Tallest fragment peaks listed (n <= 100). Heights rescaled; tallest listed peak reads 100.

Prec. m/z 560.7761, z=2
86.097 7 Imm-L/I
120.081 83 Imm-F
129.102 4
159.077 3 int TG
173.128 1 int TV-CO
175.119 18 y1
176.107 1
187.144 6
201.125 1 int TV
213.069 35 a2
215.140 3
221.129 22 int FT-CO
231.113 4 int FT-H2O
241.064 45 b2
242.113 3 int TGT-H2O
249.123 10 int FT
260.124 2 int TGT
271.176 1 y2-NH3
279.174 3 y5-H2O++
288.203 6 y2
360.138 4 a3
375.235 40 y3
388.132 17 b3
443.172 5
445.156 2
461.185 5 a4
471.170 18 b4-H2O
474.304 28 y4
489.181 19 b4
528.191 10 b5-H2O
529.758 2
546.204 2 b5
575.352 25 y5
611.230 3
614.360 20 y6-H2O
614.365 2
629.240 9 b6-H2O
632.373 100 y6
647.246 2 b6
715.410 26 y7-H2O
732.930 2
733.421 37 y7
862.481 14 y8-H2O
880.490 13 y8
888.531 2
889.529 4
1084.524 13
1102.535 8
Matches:
* C(+39.99)PFTGTVSIR [75%]

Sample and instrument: This one is from Arabidopsis thaliana. Experimental condition: strain: Col-0; material: root; treatment: biotin 150 µM, 1 h; extract: streptavidin pull-down of biotinylated proteins. The protein sample was treated with trypsin for digestion. Recorded on Q Exactive HF. The software merged each recognised isotope cluster into one peak at charge 1.